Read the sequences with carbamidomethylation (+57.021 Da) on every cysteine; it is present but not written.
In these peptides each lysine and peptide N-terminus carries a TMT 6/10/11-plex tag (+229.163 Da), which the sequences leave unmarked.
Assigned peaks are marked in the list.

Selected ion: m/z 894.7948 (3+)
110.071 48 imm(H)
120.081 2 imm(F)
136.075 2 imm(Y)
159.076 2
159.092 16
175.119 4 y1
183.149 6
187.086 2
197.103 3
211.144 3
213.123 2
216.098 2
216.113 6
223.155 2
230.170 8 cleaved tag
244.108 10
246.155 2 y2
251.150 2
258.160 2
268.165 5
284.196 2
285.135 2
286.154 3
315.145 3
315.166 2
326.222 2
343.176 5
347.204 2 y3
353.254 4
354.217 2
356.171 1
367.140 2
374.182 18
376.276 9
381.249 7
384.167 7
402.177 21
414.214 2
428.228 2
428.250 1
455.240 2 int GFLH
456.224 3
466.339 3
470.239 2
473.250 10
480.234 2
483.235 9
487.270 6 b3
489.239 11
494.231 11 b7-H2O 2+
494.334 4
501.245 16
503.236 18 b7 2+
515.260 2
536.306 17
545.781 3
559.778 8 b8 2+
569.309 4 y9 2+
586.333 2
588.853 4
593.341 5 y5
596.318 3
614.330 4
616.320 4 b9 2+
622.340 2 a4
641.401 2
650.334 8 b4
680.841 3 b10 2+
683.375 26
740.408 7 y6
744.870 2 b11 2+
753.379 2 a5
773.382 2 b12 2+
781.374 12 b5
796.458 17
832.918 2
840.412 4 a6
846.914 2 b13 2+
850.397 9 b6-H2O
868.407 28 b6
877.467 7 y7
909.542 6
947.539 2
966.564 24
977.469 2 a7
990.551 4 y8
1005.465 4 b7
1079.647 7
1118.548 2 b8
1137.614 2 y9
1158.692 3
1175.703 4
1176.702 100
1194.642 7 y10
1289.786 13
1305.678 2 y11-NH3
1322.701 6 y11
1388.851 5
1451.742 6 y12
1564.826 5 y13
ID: AGEYMSHLLEQGFLHFFVTAR
Reliability: firm
Other candidates: -
Modified residues: only the fixed ones | Calculated monoisotopic mass: 2681.3627 Da | Precursor error: -0.1 ppm | Matched intensity: 35% | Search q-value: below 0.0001 | Protein match: Coagulation factor XIII A chain (F13a1, Q8BH61) | Protein positions: 592-612 | Taxon: Mus musculus | Order taken from the database: A1-E3, F17-V18

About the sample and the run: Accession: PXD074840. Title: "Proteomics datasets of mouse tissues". The specimen is from Mus musculus. Tissue lysis in RIPA, acetone precipitation, trypsin digestion, TMT11plex labelling, ZIC-HILIC glycopeptide enrichment; Vanquish Neo nanoLC, Orbitrap Exploris 240, DDA stepped HCD. Experimental condition: strain: C57BL/6N; sex: male and female mixed in TMT set. Digestion of the proteins employed trypsin. Which instrument and fragmentation? Orbitrap Exploris 240 and HCD.